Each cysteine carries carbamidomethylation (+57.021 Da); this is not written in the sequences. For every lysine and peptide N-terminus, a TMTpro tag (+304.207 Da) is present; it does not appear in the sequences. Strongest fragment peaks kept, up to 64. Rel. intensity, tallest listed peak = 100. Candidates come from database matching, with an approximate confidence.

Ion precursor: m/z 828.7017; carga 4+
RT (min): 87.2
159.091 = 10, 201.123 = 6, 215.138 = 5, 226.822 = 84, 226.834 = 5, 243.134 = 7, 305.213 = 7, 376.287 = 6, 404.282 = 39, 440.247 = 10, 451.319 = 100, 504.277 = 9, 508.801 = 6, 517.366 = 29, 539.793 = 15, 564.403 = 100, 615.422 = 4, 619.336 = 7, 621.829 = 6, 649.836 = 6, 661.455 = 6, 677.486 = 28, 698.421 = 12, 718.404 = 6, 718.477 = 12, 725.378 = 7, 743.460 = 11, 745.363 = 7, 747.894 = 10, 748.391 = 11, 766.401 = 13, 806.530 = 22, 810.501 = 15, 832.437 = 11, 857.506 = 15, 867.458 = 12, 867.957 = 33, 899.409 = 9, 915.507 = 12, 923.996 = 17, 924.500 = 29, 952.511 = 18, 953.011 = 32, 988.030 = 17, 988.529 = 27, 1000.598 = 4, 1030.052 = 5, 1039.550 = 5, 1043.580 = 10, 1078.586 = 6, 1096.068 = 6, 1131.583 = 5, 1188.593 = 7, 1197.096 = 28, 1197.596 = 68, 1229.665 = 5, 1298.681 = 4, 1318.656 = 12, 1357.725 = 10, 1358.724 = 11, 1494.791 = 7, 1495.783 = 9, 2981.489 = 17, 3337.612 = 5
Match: VLPENWWQHPAALGATDSDIEIIK
Assignment confidence: almost certain
PTMs: only the fixed ones | Molecular formula: C140[13C]14H237N33[15N]4O43 | Calculated monoisotopic mass: 3310.7847 Da | Mass error: -2.1 ppm | Share of listed intensity explained: 66% | Cleavages seen: 18 of 23 | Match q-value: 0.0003 | Residues the ladder does not order: P3-E4, P10-A12, T16-D17, S18-D19
Annotated peaks:
m/z 451.319: y1
m/z 564.403: y2
m/z 677.486: y3
m/z 806.530: y4
m/z 404.282: b1
m/z 517.366: b2
m/z 743.460: b4
m/z 857.506: b5
m/z 1043.580: b6
m/z 1229.665: b7
m/z 1357.725: b8
m/z 1494.791: b9
m/z 747.894: b9^2
m/z 867.458: b12^2
m/z 923.996: b13^2
m/z 952.511: b14^2
m/z 988.030: b15^2
m/z 1096.068: b17^2
m/z 1197.096: b19^2
m/z 1188.593: b19-17^2
m/z 376.287: a1
m/z 215.138: internal IE-28
m/z 243.134: internal IE
m/z 159.091: imm. W
m/z 305.213: cleaved tag
m/z 748.391: b9^2 M+1
m/z 924.500: b13^2 M+1
m/z 953.011: b14^2 M+1
m/z 988.529: b15^2 M+1
m/z 1197.596: b19^2 M+1
m/z 1358.724: b8 M+1
m/z 1495.783: b9 M+1
Probably mixed in: NAEFLQAYGVAIADGPLK (3+), giving b3 619.336, y3 661.455, y4 718.477, b4 766.401, b7 1078.586

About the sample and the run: Protein cleavage by trypsin. Source instrument: Orbitrap Fusion Lumos.